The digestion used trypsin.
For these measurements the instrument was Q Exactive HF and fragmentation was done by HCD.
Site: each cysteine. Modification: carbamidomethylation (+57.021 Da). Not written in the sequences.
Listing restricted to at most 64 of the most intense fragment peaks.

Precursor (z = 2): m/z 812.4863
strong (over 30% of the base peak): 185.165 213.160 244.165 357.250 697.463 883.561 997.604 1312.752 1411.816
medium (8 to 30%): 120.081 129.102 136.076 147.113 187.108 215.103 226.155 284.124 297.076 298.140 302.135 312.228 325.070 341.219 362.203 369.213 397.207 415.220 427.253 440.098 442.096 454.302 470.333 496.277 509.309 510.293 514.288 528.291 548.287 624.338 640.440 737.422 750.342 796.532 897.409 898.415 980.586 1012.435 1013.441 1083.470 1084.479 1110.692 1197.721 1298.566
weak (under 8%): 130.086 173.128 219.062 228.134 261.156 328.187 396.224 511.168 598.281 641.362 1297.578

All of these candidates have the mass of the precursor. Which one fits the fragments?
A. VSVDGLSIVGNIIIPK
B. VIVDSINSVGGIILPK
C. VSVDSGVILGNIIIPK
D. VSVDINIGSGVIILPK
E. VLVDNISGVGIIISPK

(B)
The counts of b and y ions that match are 6 for A, 17 for B, 6 for C, 8 for D and 9 for E.

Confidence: secure
Peak identities: y1 at 147.113 | y2 at 244.165 | y3 at 357.250 | y4 at 470.333 | y6 at 640.440 | y7 at 697.463 | y8 at 796.532 | y9 at 883.561 | y10 at 997.604 | y11 at 1110.692 | y12 at 1197.721 | y13 at 1312.752 | y14 at 1411.816 | b2 at 213.160 | b3 at 312.228 | b4 at 427.253 | b5 at 514.288 | y1-H2O at 129.102 | y1-NH3 at 130.086 | y2-H2O at 226.155 | y10-NH3 at 980.586 | b5-H2O at 496.277 | a2 at 185.165 | int(SV) at 187.108 | int(VD) at 215.103 | int(IN) at 228.134 | int(VDS-H2O) at 284.124 | int(VDS) at 302.135 | int(IVD) at 328.187 | int(GGII) at 341.219 | int(IVDS) at 415.220